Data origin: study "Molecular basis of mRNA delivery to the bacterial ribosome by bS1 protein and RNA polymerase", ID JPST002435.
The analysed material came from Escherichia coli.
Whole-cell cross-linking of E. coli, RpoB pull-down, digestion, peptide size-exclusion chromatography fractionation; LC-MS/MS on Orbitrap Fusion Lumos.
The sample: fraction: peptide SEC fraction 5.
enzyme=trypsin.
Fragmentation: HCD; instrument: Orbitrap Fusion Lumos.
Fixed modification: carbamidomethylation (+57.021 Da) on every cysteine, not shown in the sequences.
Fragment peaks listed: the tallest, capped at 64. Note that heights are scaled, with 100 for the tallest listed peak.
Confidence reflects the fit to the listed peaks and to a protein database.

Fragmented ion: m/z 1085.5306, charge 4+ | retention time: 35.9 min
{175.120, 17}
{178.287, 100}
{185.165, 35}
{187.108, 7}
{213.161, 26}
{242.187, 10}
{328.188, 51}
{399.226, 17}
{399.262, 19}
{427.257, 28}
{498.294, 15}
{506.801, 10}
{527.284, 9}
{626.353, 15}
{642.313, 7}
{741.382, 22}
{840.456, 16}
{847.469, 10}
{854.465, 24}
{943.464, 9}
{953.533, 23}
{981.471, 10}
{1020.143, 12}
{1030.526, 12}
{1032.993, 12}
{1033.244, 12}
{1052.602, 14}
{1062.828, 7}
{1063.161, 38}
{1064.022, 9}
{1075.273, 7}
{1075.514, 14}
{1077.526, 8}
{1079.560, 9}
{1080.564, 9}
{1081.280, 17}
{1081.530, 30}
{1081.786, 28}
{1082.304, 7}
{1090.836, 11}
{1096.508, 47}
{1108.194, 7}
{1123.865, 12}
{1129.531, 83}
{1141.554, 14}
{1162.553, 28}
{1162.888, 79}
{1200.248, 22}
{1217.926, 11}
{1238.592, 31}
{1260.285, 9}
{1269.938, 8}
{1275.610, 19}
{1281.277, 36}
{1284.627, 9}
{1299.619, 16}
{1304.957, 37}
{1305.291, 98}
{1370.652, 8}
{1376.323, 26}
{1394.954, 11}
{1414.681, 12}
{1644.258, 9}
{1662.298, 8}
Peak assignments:
ion	m/z
y1 +R	175.120
y8^2	506.801
y15^2	840.456
y26^3	981.471
y28^3 +ED	1062.828
y29^2 +T	1644.258
y29^3	1096.508
y30^3 +V	1129.531
y31^3 +V	1162.553
y32^3 +L	1200.248
y33^3 +D	1238.592
y34^3 +Q	1281.277
y35^3 +A	1304.957
y37^3 +DV	1376.323
b2 +LV	213.161
b3 +D	328.188
b4 +V	427.257
b5 +A	498.294
b6 +Q	626.353
b7 +D	741.382
b8 +L	854.465
b9 +V	953.533
b10 +V	1052.602
a2	185.165
a4	399.262
parent-NH3^4	1081.280
VIEG internal	399.226
parent-NH3^4+i	1081.530
parent-NH3^4+2i	1081.786
y31^3+i	1162.888
y35^3+i	1305.291
Peptide candidates:
  LVDVAQDLVVTEDDCGTHE(me)GIM(ox)MTPVIEGGDVKEPLRDR (prob. 5%)
  LVDVAQDLVVTE(me)DDCGTHEGIM(ox)MTPVIEGGDVKEPLRDR (prob. 5%)
  LVDVAQDLVVTEDDCGTHEGIMM(ox)TPVIE(me)GGDVKEPLRDR (prob. 5%)
  LVDVAQDLVVTEDDCGTHEGIM(ox)MTPVIE(me)GGDVKEPLRDR (prob. 5%)
  none of these (prob. 80%)
Positional isomers that this scan does not fully resolve.